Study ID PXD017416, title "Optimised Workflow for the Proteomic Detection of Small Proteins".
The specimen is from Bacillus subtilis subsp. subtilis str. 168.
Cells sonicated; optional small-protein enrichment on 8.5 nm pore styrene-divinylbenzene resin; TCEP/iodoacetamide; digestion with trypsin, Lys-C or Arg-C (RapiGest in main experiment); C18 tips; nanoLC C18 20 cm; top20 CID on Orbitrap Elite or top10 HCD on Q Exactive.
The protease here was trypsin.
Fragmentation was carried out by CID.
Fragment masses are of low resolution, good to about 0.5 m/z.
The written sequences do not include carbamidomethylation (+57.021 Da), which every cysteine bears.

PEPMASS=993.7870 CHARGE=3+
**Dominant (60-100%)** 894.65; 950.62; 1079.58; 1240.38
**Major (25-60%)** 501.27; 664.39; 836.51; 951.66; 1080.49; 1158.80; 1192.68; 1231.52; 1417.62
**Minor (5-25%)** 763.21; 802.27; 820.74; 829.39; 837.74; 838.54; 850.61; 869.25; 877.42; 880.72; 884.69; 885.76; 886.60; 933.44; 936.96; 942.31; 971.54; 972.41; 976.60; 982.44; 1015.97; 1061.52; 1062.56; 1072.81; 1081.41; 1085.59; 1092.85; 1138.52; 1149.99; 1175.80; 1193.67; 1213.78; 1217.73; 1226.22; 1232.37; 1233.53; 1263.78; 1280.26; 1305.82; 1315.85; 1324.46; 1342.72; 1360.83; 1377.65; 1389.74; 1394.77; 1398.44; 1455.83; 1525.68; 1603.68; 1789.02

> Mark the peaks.
y4 (501.27) | y5 (664.39) | y13^2+ (763.21) | b14^2+ (802.27) | y7 (836.51) | b16-H2O^2+ (885.76) | b16^2+ (894.65) | y8 (950.62) | y8 iso1 (951.66) | y9-H2O (1061.52) | y9-NH3 (1062.56) | b19^2+ (1072.81) | y9 (1079.58) | y9 iso1 (1080.49) | b21^2+ (1158.80) | y10 (1192.68) | y10 iso1 (1193.67) | b22-H2O^2+ or b22-NH3^2+ (1231.52) | b22^2+ (1240.38) | y11 (1263.78) | b24^2+ (1324.46) | b12 (1342.72) | y23-H2O^2+ or y12-NH3 (1360.83) | y12 (1377.65) | y24^2+ (1398.44) | b25^2+ (1417.62) | b13 (1455.83)

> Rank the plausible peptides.
IAGENPDYHTEDLFNAIENGDYPAWK [0.99]

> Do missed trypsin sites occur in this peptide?
There are none.

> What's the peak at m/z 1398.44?
m/z 1398.44 is identified as y24^2+, representing the last 24 residues (GENPDYHTEDLFNAIENGDYPAWK), charge 2+.

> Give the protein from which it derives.
Vegetative catalase (katA, P26901), residues 232 to 257.